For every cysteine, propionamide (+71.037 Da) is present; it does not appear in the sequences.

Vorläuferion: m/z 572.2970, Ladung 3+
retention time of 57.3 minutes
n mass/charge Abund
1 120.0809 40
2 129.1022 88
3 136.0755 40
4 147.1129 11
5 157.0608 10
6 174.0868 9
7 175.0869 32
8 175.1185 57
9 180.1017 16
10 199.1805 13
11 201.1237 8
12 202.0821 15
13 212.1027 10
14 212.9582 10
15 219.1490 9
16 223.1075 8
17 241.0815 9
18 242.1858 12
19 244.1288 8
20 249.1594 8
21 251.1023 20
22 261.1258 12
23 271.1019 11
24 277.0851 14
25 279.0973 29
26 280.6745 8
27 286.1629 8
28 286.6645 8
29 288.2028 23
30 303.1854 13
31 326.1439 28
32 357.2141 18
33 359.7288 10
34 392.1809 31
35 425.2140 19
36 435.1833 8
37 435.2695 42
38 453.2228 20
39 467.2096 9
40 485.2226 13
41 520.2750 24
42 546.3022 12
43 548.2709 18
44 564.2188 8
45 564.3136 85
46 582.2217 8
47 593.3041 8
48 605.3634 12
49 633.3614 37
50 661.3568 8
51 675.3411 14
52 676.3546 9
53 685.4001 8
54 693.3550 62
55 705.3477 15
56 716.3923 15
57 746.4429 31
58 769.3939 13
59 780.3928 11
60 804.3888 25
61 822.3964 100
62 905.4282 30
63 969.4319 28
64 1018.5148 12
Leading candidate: IKDYLLM[+15.9949]EEEFIR
Chance of being right: 99%
Chemical formula: C78H123N17O24S | Calculated monoisotopic mass: 1713.8648 Da | Explained intensity: 63% | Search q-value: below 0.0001 | Measured neutral mass: 1713.869 Da
Fragment annotation: 175.1185 [y1] | 288.2028 [y2] | 435.2695 [y3] | 564.3136 [y4] | 693.3550 [y5] | 822.3964 [y6] | 969.4319 [y7] | 485.2226 [y7++] | 242.1858 [b2] | 357.2141 [b3] | 520.2750 [b4] | 633.3614 [b5] | 746.4429 [b6] | 546.3022 [y4-H2O] | 675.3411 [y5-H2O] | 804.3888 [y6-H2O] | 905.4282 [y7-CH4SO] | 453.2228 [y7-CH4SO++] | 1018.5148 [y8-CH4SO] | 605.3634 [a5] | 244.1288 [internal KD] | 251.1023 [internal DY-CO] | 261.1258 [internal LM[+15.9949]] | 277.0851 [internal M[+15.9949]E] | 279.0973 [internal DY] | 392.1809 [internal DYL] | 120.0809 [Imm-F] | 136.0755 [Imm-Y]

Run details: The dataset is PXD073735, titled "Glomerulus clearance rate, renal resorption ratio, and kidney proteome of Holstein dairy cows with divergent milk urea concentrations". The sample was taken from Bos taurus. Recorded for this sample: strain: German Holstein; material: kidney cortex and medulla; medium: total mixed ration, 15% crude protein. Protein cleavage by trypsin. The measurements were made on Q Exactive HF.